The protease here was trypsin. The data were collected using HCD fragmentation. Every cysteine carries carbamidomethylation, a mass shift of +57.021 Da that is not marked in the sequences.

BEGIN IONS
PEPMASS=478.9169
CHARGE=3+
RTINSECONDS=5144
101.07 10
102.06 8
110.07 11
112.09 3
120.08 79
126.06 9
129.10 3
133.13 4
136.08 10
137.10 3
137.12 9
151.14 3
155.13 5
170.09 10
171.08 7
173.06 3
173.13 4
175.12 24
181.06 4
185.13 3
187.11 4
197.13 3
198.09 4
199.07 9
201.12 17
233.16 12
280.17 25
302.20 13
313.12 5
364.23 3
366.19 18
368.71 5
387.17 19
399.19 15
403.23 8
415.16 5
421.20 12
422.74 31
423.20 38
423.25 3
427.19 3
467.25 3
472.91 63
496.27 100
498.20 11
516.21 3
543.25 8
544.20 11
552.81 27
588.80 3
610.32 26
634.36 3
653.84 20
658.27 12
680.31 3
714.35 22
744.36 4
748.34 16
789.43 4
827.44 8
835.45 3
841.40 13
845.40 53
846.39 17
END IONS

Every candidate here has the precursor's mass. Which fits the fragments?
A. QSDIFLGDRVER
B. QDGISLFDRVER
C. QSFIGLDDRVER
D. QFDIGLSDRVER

QSDIFLGDRVER, choice A. Count of matched b and y ions: 9 for A, 4 for B, 5 for C and 4 for D.

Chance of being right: 99%
Labelled peaks:
| m/z | ion |
|---|---|
| 101.07 | a_1 |
| 102.06 | Imm-E |
| 112.09 | Imm-R-NH3 |
| 120.08 | Imm-F |
| 173.06 | int. GD |
| 175.12 | y_1 |
| 198.09 | b_2-H2O |
| 199.07 | b_2-NH3 |
| 280.17 | y_4 2+ |
| 313.12 | b_3-H2O |
| 366.19 | y_6 2+ |
| 403.23 | y_3 |
| 422.74 | y_7 2+ |
| 472.91 | parent-H2O 3+ |
| 496.27 | y_8 2+ |
| 552.81 | y_9 2+ |
| 610.32 | y_10 2+ |
| 653.84 | y_11 2+ |
| 714.35 | y_6-NH3 |
| 744.36 | b_7-NH3 |
| 827.44 | y_7-NH3 |